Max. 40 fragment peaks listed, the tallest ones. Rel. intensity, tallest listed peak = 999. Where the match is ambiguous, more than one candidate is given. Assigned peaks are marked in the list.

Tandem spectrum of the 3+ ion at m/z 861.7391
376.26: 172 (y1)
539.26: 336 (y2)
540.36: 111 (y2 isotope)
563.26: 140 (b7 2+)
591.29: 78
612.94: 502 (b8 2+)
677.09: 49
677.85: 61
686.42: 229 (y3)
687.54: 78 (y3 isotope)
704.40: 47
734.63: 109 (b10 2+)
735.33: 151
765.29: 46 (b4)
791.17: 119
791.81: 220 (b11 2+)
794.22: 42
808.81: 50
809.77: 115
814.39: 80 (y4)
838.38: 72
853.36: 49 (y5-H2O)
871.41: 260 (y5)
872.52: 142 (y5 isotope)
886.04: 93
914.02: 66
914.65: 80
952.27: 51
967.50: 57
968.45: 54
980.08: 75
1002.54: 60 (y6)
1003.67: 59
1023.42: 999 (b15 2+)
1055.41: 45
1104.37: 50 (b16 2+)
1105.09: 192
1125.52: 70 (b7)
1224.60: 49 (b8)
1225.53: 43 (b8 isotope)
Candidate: [TMT6plex]-C[Carbamidomethyl]DM[Oxidation]IC[Carbamidomethyl]EAVEDLMGQFYK[TMT6plex], 99%
PTMs: a TMT 6/10/11-plex tag on the N-terminus, carbamidomethylation on C1, oxidation on M3, carbamidomethylation on C5 and a TMT 6/10/11-plex tag on K17
Calculated mass: 2582.1931 Da
Share of listed intensity explained: 71%
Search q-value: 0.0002
Organism: Paratrimastix pyriformis
Residues the ladder does not order: C1-I4, C5-A7, E9-D10

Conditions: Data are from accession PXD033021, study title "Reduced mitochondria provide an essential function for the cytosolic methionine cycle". This sample is of Paratrimastix pyriformis origin. The sample: material: cells; tmt channels: differential centrifugation subcellular fractions (LOPIT). Digestion protease: trypsin. MS2 spectra: CID, acquired on Orbitrap Fusion. Fragment masses are of low resolution, good to about 0.5 m/z.